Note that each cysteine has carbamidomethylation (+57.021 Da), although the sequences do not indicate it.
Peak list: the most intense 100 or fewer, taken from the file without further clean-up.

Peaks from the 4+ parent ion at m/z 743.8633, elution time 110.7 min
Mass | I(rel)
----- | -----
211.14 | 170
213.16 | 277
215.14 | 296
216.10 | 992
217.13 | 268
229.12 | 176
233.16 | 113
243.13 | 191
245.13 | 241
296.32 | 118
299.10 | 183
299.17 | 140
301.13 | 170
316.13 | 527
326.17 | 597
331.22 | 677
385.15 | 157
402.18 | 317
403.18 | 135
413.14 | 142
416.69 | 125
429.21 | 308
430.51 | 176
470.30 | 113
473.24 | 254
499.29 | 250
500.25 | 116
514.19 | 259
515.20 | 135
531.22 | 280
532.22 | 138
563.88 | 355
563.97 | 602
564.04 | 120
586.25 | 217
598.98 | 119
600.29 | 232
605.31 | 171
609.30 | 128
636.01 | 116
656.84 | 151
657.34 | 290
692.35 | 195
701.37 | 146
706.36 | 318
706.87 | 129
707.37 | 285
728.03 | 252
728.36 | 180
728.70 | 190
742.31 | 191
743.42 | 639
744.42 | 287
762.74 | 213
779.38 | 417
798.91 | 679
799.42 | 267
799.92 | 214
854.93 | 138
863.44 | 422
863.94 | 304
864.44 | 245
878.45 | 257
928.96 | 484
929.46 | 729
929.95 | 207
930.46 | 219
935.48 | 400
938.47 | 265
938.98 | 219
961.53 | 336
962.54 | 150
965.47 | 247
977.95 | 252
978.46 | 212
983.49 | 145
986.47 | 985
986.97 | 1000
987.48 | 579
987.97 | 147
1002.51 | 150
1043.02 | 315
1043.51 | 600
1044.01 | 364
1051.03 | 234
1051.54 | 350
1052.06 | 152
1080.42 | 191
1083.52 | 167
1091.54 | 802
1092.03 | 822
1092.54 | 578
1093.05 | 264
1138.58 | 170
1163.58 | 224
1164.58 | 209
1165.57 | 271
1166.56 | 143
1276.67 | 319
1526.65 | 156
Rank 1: TNWEIFPLDMENAVLSHLGTGGGSDRR
How sure: 99%
PTMs: none
Error: -0.2 ppm
Share of listed intensity explained: 47%
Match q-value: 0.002
Peptide ends: one end was not made by the enzyme
Order not shown by the fragments: T1-N2, I5-F6, N12-A13, S16-G21, G22-D25
Fragment matches: 216.10 b2, 326.17 internal-PLD, 331.22 y2, 385.15 b3-NH3, 402.18 b3, 403.18 b3 M+1, 429.21 y3-NH3, 473.24 internal-FPLD, 514.19 b4-NH3, 531.22 b4, 532.22 b4 M+1, 586.25 internal-PLDME, 600.29 y12^2, 656.84 y13^2, 706.36 y14^2, 728.03 y21^3, 728.36 y21^3 M+1, 798.91 y16^2, 854.93 y17-NH3^2, 863.44 y17^2, 863.94 y17^2 M+1, 864.44 y17^2 M+2, 928.96 y18^2, 929.46 y18^2 M+1, 977.95 y19-NH3^2, 978.46 y19-NH3^2 M+1, 983.49 b8-H2O, 986.47 y19^2, 986.97 y19^2 M+1, 987.48 y19^2 M+2, 987.97 y19^2 M+3, 1043.02 y20^2, 1091.54 y21^2, 1092.03 y21^2 M+1, 1163.58 b21^2

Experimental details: The specimen is from Ovis aries. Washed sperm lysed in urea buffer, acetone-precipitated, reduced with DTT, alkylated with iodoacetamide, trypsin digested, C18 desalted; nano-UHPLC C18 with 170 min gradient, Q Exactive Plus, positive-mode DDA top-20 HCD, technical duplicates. Recorded for this sample: strain: hair sheep. The digest was prepared with trypsin. The mass spectrometer used for acquisition was Q Exactive Plus.